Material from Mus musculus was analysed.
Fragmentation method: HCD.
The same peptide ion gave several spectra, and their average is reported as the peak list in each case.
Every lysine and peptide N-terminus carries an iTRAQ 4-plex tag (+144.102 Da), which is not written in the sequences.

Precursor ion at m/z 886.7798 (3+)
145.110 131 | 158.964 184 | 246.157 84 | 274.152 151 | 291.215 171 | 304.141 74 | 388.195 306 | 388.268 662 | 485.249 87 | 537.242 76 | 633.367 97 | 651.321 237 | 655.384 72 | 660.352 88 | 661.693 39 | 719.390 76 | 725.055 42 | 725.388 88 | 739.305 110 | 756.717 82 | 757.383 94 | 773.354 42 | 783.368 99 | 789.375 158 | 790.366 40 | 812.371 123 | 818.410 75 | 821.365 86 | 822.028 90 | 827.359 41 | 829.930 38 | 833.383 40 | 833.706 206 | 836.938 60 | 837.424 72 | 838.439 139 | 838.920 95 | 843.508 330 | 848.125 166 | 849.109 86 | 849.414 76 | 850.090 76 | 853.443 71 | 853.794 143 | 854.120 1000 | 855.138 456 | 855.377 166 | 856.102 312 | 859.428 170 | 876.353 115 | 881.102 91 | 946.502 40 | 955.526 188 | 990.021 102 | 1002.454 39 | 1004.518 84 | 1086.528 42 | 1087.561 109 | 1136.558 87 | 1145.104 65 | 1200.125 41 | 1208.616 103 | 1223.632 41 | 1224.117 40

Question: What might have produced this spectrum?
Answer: ENPPS[Phospho]PHSNSSGKQPLSGTPK
Probability correct: 0.95

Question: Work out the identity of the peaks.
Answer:
m/z 854.120: p-98^3
m/z 388.268: y2
m/z 843.508: y7
m/z 388.195: b2
m/z 651.321: b5-98
m/z 955.526: y16^2
m/z 291.215: y1
m/z 859.428: b14-98^2
m/z 274.152: b1
m/z 145.110: tag ion
m/z 633.367: y5
m/z 881.102: p-17^3
m/z 485.249: b3
m/z 246.157: a1